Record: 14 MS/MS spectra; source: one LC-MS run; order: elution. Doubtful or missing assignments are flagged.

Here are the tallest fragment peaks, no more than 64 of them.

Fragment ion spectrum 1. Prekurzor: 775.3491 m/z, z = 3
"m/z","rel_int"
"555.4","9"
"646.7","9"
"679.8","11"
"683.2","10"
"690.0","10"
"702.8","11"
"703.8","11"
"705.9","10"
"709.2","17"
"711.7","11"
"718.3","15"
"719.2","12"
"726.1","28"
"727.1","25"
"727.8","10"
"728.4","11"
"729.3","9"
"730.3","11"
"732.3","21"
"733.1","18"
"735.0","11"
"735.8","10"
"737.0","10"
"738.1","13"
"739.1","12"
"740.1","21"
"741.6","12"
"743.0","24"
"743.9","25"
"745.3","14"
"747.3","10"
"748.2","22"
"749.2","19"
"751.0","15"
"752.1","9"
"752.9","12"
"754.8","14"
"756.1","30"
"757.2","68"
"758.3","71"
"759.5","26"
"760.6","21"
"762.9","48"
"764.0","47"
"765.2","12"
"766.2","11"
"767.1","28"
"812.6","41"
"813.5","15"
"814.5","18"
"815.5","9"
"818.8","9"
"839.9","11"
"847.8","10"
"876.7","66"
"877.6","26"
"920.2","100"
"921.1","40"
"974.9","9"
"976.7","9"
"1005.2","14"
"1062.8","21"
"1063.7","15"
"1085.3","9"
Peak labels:
  920.2 y22++
  1005.2 y24++ +GL
  555.4 y6-H2O or b6-H2O
  812.6 y19++ or b19++
  847.8 y20++ or b20++
  876.7 y21++ or b21++
Candidates, best first:
1. SLDGLSGAC(cam)GGGGSSSSGEAGAGGGRR [90%]

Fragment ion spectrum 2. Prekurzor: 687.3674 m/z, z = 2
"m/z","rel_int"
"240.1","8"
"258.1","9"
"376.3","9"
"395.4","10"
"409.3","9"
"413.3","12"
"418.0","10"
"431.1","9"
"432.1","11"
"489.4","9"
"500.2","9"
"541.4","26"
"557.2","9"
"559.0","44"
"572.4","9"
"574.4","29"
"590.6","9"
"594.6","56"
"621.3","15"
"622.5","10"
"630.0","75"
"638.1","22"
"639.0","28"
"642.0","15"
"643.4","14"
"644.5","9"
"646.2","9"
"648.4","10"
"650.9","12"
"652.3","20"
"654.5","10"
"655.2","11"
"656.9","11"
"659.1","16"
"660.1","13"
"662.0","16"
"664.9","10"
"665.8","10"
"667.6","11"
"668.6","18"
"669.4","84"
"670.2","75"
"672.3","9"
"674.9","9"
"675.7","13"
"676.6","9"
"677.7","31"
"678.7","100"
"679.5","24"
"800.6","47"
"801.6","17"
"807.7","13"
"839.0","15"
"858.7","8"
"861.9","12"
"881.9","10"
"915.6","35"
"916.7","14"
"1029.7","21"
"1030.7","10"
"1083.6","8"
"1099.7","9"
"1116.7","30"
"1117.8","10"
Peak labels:
  376.3 y3 +TKK
  489.4 y4 +L
  800.6 y7 +IPT
  915.6 y8 +D
  1029.7 y9 +N
  1116.7 y10 +S
  559.0 y10++
  594.6 y11++ +A
  630.0 y12++ +A
  258.1 b3 +DAA
  574.4 b6 +SND
  572.4 y5-H2O
  240.1 b3-H2O
  557.2 b6-NH3
  669.4 b7-H2O
  1099.7 b11 or y10-NH3
  678.7 precursor-H2O++
  801.6 y7 iso1
  916.7 y8 iso1
  1030.7 y9 iso1
  1117.8 y10 iso1
Candidates, best first:
1. DAASNDIPTLTKK [99%]

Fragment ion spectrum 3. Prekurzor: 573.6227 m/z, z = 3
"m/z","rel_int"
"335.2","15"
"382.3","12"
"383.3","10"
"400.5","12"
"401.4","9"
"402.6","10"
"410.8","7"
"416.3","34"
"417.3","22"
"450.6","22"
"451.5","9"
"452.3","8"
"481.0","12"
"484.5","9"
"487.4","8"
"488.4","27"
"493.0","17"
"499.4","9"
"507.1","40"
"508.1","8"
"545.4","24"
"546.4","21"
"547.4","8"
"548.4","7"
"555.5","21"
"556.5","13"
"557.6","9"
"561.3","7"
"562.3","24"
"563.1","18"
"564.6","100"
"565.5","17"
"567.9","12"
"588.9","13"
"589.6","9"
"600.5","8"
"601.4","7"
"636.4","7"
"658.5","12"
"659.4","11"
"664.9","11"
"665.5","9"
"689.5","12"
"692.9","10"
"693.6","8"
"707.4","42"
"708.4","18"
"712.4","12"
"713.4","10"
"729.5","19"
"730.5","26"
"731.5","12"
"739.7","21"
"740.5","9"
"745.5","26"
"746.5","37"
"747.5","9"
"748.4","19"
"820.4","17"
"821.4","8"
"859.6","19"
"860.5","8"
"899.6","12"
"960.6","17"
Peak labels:
  335.2 y2 +C(cam)R
  707.4 y5 +ENE
  820.4 y6 +L
  410.8 y6++
  739.7 y11++
  499.4 b4
  899.6 b7 +WDV
  450.6 b7++
  507.1 b8++ +L
  692.9 b11++ +ENE
  561.3 y4-NH3
  567.9 precursor-H2O+++
  708.4 y5 iso1
  821.4 y6 iso1
Candidates, best first:
1. LKKEWDVLENEC(cam)R [99%]

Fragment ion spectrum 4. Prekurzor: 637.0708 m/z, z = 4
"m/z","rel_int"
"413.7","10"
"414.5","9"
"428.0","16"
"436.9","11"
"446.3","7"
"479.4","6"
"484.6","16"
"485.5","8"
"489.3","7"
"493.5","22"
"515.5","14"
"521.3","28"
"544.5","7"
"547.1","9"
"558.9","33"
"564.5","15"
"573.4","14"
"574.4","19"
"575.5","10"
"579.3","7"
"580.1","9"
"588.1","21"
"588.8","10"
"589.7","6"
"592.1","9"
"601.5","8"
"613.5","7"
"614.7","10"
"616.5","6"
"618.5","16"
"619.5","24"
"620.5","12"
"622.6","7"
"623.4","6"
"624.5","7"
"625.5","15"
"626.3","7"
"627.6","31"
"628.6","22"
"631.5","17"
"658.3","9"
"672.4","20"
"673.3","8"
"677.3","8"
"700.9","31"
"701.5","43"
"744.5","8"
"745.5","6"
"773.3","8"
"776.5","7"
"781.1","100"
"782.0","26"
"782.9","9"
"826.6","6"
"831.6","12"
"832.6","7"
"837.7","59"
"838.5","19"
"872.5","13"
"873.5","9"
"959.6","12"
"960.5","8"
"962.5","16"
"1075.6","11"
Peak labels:
  826.6 y7
  579.3 y10++ +PYA
  700.9 y13++ +GGE
  781.1 y14++ +C(cam)
  837.7 y15++ +L
  558.9 y15+++
  625.5 y17+++ +TV
  544.5 b5
  773.3 b8 +GAT
  872.5 b9 +V
  436.9 b9++
  493.5 b10++ +L
  672.4 y12++ or b7
  873.5 b9 iso1
Candidates, best first:
1. SAKEQGATVLC(cam)GGEPYAPEDPKLK [90%]

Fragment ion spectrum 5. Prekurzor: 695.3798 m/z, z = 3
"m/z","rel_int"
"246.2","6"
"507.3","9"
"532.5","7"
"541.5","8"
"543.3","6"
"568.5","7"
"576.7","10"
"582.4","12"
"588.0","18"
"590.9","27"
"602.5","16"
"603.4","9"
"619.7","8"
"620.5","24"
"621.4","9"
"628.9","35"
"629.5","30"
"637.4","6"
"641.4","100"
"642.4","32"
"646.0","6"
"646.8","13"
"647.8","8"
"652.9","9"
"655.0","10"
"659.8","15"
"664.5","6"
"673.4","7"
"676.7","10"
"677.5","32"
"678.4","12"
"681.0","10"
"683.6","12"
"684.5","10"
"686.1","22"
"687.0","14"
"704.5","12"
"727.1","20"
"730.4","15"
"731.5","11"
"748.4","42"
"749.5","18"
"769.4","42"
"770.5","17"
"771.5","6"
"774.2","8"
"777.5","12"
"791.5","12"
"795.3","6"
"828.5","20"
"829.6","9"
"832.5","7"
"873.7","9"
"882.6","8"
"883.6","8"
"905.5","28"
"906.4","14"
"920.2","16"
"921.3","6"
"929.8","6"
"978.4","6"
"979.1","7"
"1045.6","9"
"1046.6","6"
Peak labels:
  246.2 y2 +AR
  704.5 y6
  832.5 y7 +K
  628.9 y11++
  730.4 y13++ +SD
  873.7 y16++ +SEA
  978.4 y18++ +PL
  652.9 y18+++
  828.5 b8
  920.2 b17++
  677.5 y12-H2O++
  829.6 b8 iso1
Candidates, best first:
1. KPLSEASDPTLLKETVEAR [99%]

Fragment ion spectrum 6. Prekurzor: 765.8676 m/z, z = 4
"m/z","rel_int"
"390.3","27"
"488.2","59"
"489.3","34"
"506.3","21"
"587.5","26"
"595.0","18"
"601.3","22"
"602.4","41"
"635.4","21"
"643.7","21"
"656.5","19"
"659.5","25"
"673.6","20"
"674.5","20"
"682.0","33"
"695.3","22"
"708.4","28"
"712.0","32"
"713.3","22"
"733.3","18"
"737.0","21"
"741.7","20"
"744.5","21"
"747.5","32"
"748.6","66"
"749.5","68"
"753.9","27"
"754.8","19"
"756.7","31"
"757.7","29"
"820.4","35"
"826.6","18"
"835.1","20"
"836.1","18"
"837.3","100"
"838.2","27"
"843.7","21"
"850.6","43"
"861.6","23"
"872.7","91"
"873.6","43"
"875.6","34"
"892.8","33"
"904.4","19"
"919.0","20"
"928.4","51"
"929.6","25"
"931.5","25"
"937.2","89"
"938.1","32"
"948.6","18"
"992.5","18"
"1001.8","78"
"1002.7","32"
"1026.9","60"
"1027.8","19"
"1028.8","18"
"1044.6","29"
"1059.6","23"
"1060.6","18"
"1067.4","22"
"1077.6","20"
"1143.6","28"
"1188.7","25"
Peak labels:
  837.3 y14++
  872.7 y15++ +A
  937.2 y16++ +E
  1067.4 y18++ +ME
  712.0 y18+++
  928.4 b8
  1059.6 b9 +M
  1188.7 b10 +E
  595.0 b10++
  659.5 b11++ +E
  1001.8 y17++ or b17++
  929.6 b8 iso1
  1060.6 b9 iso1
Candidates, best first:
1. IKAEVEEEMEEAEEEQVVEEEPTVKK [90%]

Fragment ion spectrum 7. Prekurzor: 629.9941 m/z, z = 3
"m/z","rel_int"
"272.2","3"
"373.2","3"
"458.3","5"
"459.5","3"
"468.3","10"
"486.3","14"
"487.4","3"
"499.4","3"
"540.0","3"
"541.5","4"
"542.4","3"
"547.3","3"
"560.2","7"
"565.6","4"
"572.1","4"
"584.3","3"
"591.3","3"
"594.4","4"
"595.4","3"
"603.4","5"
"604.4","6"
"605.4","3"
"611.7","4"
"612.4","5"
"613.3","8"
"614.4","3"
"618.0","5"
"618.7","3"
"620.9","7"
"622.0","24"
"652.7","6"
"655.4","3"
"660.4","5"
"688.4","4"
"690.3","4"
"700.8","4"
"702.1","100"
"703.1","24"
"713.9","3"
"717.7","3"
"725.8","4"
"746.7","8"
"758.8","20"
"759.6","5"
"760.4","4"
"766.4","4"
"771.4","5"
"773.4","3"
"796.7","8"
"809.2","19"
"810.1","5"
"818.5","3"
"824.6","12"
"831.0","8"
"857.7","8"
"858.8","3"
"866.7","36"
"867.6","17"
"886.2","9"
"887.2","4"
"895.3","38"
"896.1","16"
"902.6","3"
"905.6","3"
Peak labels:
  746.7 y6
  857.7 b7 or b15++
Candidates, best first:
1. WLLAEMLGDLTDNQLR [40%]

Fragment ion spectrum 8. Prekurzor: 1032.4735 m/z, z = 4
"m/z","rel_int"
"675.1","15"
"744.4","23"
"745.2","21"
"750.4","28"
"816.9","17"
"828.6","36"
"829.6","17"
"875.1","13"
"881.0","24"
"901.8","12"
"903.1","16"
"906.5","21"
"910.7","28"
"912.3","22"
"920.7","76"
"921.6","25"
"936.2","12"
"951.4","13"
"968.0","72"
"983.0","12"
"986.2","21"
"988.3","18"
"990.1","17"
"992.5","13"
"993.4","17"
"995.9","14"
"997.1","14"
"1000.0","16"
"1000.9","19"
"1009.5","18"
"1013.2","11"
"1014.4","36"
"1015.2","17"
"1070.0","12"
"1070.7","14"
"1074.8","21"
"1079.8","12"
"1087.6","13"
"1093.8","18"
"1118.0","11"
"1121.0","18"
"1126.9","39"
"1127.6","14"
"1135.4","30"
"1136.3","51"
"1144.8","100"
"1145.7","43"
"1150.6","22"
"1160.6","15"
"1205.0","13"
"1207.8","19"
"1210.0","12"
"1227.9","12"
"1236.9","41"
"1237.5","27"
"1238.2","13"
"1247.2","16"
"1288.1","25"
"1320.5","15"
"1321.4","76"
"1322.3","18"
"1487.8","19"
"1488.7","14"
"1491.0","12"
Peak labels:
  750.4 y7
  906.5 y9 +GV
  1487.8 y14
  828.6 y16++ +PA
  920.7 y18++ +PS
  986.2 y19++ +M
  910.7 b16++
  1144.8 b20++
  1236.9 b22++ +PS
  1126.9 b31+++
  1488.7 y14 iso1
Candidates, best first:
1. RLC(cam)AADYVPYGHESTVYSSMPSPAPIENQGVADSSNEK [90%]

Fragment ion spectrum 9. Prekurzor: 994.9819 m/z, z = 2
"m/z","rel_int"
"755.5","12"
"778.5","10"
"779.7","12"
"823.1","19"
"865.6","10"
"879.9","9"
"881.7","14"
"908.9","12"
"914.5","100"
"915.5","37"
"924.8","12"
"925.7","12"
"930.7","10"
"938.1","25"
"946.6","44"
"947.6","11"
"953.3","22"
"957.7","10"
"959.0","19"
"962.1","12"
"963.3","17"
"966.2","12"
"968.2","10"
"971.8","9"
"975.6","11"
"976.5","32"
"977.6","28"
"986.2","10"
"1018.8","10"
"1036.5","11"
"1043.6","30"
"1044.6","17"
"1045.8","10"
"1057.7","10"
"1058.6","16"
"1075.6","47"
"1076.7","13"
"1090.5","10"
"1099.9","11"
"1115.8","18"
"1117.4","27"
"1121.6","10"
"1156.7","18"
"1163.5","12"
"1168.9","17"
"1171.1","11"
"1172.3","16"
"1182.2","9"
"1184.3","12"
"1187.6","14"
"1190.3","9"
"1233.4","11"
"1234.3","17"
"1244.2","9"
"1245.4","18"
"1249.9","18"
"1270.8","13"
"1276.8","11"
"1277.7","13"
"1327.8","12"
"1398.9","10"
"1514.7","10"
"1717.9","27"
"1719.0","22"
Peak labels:
  914.5 y8
  1043.6 y9 +E
  1156.7 y10 +L
  1270.8 y11 +N
  1327.8 y12 +G
  1398.9 y13 +A
  881.7 y16++ +FTD
  946.6 b9
  1075.6 b10 +E
  1717.9 b16
  1057.7 b10-H2O
  1058.6 b10-NH3
  986.2 precursor-H2O++
  915.5 y8 iso1
  947.6 b9 iso1
  1044.6 y9 iso1
  1076.7 b10 iso1
  1719.0 b16 iso1
Candidates, best first:
1. VQFTDAGNLEPETSLDPR [99%]

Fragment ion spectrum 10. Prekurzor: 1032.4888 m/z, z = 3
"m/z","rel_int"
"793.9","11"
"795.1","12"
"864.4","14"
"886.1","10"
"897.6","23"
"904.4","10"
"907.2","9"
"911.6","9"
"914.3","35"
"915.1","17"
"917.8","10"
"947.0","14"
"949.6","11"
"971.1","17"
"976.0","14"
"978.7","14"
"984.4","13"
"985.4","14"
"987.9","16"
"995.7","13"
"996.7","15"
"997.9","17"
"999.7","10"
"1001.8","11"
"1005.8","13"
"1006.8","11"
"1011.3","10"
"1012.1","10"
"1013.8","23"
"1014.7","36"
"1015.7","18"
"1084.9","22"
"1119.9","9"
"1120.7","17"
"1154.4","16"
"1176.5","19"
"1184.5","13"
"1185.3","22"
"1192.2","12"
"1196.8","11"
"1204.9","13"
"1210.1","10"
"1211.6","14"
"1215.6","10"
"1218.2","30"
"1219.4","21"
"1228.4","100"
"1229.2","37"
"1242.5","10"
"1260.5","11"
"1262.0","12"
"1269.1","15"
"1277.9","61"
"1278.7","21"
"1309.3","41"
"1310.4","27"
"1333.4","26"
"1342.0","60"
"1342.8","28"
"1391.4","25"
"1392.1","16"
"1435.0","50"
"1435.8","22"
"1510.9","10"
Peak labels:
  886.1 y16++
  914.3 y17++ +G
  971.1 y18++ +I
  1184.5 y22++
  1228.4 y23++ +S
  1277.9 y24++ +V
  1342.0 y25++ +Q
  1391.4 y26++ +V
  1435.0 y27++ +S
  984.4 b19++
Candidates, best first:
1. NLSVQVSEANLIGSTTSEHWGDDEGPQPK [90%]

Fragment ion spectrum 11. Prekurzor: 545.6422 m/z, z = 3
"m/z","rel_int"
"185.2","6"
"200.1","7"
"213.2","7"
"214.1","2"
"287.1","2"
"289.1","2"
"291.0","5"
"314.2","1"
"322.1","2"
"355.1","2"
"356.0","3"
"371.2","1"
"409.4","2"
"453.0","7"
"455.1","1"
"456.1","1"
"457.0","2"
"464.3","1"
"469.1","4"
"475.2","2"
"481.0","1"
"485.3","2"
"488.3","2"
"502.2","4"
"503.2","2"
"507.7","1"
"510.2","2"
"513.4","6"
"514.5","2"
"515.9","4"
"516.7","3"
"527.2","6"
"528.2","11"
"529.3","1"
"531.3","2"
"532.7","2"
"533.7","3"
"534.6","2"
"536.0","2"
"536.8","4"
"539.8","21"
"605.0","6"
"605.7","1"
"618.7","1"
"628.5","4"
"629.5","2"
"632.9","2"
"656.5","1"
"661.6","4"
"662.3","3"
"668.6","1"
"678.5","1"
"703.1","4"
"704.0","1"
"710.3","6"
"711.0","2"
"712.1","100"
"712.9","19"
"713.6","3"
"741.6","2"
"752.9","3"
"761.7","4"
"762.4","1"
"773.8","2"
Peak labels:
  528.2 y10++
  453.0 b8++
  632.9 b12++
  539.8 precursor-H2O+++
Candidates, best first:
1. YGKTMPLIFVGGVPR [90%]

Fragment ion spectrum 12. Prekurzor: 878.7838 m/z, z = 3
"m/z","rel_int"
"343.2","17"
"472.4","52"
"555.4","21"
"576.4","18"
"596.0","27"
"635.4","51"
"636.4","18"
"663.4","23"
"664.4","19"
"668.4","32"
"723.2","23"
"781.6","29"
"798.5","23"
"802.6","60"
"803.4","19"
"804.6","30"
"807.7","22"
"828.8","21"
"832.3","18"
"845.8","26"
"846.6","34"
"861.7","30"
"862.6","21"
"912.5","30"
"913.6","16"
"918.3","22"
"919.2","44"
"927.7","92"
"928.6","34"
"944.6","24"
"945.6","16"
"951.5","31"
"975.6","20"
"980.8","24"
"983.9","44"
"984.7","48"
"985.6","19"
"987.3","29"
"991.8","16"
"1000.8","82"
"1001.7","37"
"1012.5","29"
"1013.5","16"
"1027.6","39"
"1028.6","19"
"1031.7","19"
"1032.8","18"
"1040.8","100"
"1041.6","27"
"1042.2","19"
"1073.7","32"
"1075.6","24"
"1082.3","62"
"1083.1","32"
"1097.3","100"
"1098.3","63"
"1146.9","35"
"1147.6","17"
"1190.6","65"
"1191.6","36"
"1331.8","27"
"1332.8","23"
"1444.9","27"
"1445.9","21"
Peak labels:
  472.4 y4
  635.4 y5 +Y
  798.5 y6 +Y
  912.5 y7 +N
  1027.6 y8 +D
  1190.6 y9 +Y
  596.0 y9++
  802.6 y13++
  927.7 y15++ +YS
  983.9 y16++ +L
  1040.8 y17++ +I
  1097.3 y18++ +I
  1146.9 y19++ +V
  807.7 y20+++ +Q
  343.2 b3 +VDQ
  555.4 b5 +VI
  668.4 b6 +I
  781.6 b7 +L
  944.6 b8 +Y
  1031.7 b9 +S
  1331.8 b12 +GDK
  1444.9 b13 +I
  723.2 b13++
  804.6 b14++ +Y
  919.2 b16++ +DN
  1000.8 b17++ +Y
  1082.3 b18++ +Y
  845.8 y14++ or y21+++
  636.4 y5 iso1
  913.6 y7 iso1
  945.6 b8 iso1
  1028.6 y8 iso1
  1191.6 y9 iso1
  1332.8 b12 iso1
  1445.9 b13 iso1
Candidates, best first:
1. VDQVIILYSGDKIYDNYYPDLK [99%]

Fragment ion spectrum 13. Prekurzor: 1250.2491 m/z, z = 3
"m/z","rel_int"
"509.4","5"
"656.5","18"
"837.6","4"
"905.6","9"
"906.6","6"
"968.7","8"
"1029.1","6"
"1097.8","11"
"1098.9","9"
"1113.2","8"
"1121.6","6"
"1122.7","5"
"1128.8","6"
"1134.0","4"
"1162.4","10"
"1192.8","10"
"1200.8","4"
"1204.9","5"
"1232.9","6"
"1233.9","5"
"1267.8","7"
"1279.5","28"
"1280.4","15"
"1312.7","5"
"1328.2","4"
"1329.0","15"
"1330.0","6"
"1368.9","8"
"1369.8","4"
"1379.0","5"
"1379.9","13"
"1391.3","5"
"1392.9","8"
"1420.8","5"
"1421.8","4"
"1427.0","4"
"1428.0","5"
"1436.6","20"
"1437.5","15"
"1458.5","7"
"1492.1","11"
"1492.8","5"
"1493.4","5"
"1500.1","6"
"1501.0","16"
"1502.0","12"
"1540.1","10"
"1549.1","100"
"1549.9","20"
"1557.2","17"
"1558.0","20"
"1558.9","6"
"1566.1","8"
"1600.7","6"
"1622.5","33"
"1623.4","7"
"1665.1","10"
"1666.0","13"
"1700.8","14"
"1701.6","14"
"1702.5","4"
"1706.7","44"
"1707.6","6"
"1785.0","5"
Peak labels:
  1200.8 y9
  1501.0 y12 +GWG
  1558.0 y13 +G
  968.7 y16++ +QLH
  1162.4 y19++ +QC(cam)V
  1279.5 y21++ +AY
  1329.0 y22++ +V
  1436.6 y24++ +NT
  1557.2 y26++ +LQ
  1665.1 y28++ +SE
  1700.8 y29++ +A
  1192.8 b10
  1502.0 y12 iso1
  1558.9 y13 iso1
Candidates, best first:
1. YWASELQNTVAYQC(cam)VQLHGGWGYMWEYPIAK [99%]

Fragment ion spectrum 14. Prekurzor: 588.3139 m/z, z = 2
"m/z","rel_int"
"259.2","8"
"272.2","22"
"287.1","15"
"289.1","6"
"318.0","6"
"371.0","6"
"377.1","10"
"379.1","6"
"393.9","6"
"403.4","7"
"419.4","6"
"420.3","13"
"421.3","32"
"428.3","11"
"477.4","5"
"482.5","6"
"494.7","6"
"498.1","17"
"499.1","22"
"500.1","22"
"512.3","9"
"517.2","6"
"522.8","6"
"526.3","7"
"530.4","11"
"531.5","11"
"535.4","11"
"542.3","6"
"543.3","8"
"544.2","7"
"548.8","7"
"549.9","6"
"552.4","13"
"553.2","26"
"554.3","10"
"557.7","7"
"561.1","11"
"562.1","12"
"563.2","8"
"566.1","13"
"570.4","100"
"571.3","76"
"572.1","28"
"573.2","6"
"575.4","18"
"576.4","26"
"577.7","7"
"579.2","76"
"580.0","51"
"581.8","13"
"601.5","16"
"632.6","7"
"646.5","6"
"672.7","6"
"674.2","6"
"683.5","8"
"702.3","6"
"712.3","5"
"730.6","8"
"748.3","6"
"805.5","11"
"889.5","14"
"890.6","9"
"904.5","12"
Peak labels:
  272.2 y2 +PR
  428.3 y3 +R
  575.4 y4 +M(ox)
  601.5 b6
  748.3 b7 +M(ox)
  904.5 b8 +R
  579.2 precursor-H2O++
Candidates, best first:
1. TLATDVM(ox)RPR [95%]

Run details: Sample: Rattus norvegicus. Proteins were cut into peptides with trypsin. Note that the instrument was Orbitrap Fusion Lumos. Fragment masses are of low resolution, good to about 0.5 m/z.